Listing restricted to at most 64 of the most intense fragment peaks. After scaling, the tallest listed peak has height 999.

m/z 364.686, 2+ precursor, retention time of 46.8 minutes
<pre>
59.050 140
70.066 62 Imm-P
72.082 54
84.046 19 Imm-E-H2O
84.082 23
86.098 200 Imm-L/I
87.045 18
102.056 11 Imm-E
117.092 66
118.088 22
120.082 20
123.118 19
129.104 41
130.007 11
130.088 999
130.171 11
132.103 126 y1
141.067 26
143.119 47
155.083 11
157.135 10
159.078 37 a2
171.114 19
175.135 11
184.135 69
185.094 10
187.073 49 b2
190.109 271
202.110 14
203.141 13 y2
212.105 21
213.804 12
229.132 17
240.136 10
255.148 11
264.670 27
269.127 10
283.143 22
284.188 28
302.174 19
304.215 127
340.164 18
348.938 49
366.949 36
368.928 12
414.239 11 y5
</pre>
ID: GEAGPGGAL
Posterior probability: 0.75
Alternative assignments: GPGGAAAEV (prob. 0.20)
Measured neutral mass: 727.357 Da

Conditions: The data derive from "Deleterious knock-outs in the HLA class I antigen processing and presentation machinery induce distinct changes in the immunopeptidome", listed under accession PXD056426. The sample was taken from Homo sapiens. The study examines how knocking out single genes of the HLA class I antigen processing and presentation machinery (B2M, TAP1, TAP2, TAPBP, IRF2, PDIA3, ERAP1, GANAB, SPPL3, CANX, CALR) in isogenic HAP1 cells changes the presented immunopeptidome compared with wild type cells. Three biological replicates per clone were immunoprecipitated for HLA-I peptides and measured by DDA and DIA, alongside shotgun proteomics. Conditions of this sample: strain: HAP1; material: cultured cells; extract: HLA class I immunopeptides (W6/32 immunoprecipitation). Data were acquired on peptides that had not been treated with a protease. Run on Q Exactive HF, fragmented with HCD.